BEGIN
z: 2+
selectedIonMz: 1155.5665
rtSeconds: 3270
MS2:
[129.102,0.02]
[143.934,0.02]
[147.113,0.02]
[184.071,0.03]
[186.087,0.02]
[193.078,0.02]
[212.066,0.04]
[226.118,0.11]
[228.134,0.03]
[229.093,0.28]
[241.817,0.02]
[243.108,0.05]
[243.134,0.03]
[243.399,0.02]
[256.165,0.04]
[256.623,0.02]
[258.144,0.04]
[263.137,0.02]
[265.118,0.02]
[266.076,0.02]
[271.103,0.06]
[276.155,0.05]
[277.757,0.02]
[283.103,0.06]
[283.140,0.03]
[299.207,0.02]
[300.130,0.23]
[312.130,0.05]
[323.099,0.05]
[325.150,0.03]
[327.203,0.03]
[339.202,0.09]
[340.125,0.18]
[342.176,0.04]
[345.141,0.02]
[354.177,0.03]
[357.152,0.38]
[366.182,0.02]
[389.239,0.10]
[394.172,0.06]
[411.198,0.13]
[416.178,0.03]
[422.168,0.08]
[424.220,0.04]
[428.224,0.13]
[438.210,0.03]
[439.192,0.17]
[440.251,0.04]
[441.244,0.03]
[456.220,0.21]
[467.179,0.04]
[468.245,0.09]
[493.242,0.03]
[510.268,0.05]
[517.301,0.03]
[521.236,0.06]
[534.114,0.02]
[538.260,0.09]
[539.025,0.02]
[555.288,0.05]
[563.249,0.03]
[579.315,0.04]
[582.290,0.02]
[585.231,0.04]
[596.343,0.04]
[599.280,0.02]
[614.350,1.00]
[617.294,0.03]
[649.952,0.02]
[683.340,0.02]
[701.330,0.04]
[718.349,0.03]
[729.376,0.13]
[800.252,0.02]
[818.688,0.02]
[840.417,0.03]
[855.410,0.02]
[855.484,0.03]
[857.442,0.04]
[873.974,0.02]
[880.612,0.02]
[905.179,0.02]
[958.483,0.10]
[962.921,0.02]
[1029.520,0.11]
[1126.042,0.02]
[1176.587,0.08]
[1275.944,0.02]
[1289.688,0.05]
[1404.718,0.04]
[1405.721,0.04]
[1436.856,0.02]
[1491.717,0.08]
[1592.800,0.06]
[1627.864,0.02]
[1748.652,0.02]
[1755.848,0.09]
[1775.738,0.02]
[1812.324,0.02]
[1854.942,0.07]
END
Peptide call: NNAGVVYTSDLFATQDPQIEK [99%]
Mass error: +0.4 ppm
Protein match: Estradiol 17-beta-dehydrogenase 11 (HSD17B11, Q8NBQ5)
Residues: 119-139
Precursor neutral mass: 2309.118 Da
Annotated peaks:
- 129.102: y1-H2O
- 147.113: y1
- 186.087: internal-NA
- 212.066: b2-NH3
- 226.118: internal-PQ
- 228.134: internal-AGV
- 229.093: b2
- 243.108: internal-NAG
- 243.134: internal-IE
- 256.165: internal-GVV
- 258.144: y2-H2O
- 263.137: internal-VY
- 265.118: internal-YT
- 276.155: y2
- 283.103: b3-NH3
- 300.130: b3
- 327.203: internal-AGVV
- 339.202: internal-PQI
- 340.125: b4-NH3
- 342.176: internal-NAGV
- 345.141: internal-TQD
- 357.152: b4
- 389.239: y3
- 416.178: internal-ATQD
- 428.224: a5
- 438.210: b5-H2O
- 439.192: b5-NH3
- 456.220: b5
- 467.179: internal-YTSD
- 468.245: internal-PQIE
- 517.301: y4
- 538.260: b6-NH3
- 555.288: b6
- 596.343: y5-H2O
- 614.350: y5
- 701.330: b7-NH3
- 718.349: b7
- 729.376: y6
- 840.417: y7-NH3
- 857.442: y7
- 958.483: y8
- 1029.520: y9
- 1176.587: y10
- 1491.717: y13
- 1755.848: y15

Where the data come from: The sample was taken from Homo sapiens. The peptide ions were fragmented by HCD.